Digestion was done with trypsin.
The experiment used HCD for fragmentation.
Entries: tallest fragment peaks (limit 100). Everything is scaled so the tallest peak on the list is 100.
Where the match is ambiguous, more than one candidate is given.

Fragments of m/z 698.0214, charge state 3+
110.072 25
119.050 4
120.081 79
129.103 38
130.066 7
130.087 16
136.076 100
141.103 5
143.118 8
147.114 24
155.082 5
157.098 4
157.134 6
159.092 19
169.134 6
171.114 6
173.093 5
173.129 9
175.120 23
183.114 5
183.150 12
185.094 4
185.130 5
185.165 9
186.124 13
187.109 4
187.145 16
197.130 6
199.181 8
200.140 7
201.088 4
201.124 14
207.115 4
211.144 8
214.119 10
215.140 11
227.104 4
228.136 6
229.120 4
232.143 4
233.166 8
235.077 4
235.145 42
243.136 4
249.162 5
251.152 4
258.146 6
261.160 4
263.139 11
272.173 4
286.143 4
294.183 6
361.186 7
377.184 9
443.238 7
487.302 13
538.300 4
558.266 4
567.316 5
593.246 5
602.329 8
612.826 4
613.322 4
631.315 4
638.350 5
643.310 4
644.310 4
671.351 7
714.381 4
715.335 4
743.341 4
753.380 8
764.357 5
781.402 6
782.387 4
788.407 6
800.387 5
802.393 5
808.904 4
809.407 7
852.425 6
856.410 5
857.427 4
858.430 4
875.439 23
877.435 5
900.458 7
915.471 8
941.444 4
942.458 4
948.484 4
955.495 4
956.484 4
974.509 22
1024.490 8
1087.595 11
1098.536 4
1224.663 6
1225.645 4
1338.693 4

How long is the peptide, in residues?
Residue count: 18.

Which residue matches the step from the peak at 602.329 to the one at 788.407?
The distance between the peaks is 186.078, which fits the residue mass of tryptophan (W), 186.079.

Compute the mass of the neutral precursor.
That works out to 2091.042 Da: (m/z − 1.00728) × 3.

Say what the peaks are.
175.120 = y1 +R; 232.143 = y2 +G; 487.302 = y5 +AAL; 602.329 = y6 +D; 788.407 = y7 +W; 875.439 = y8 +S; 974.509 = y9 +V; 1087.595 = y10 +L; 1224.663 = y11 +H; 612.826 = y11(2+); 1338.693 = y12 +N; 808.904 = y14(2+) +FM; 858.430 = y15(2+) +V; 915.471 = y16(2+) +N; 263.139 = b2 +YV; 377.184 = b3 +N; 857.427 = y8-H2O; 956.484 = y9-H2O; 800.387 = y14-NH3(2+); 644.310 = b11-NH3(2+); 235.145 = a2; 143.118 = LG-CO internal; 157.134 = AL-CO internal; 171.114 = LG internal; 185.130 = AL internal; 186.124 = VN-CO internal; 187.109 = VS internal; 214.119 = VN internal; 251.152 = HL internal; 361.186 = NVF internal; 110.072 = immonium H; 120.081 = immonium F; 136.076 = immonium Y; 159.092 = immonium W; 809.407 = y14(2+) isotope

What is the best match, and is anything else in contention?
YVNVFMNHLVSWDAALGR
Conf.: 0.99

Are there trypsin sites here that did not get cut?
Missed sites: 0.

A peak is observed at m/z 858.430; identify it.
The peak at m/z 858.430 comes from y15(2+), that is, the last 15 residues (VFMNHLVSWDAALGR), charge 2+.

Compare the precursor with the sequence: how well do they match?
With a calculated m/z of 698.0193, the error comes to +3.0 ppm.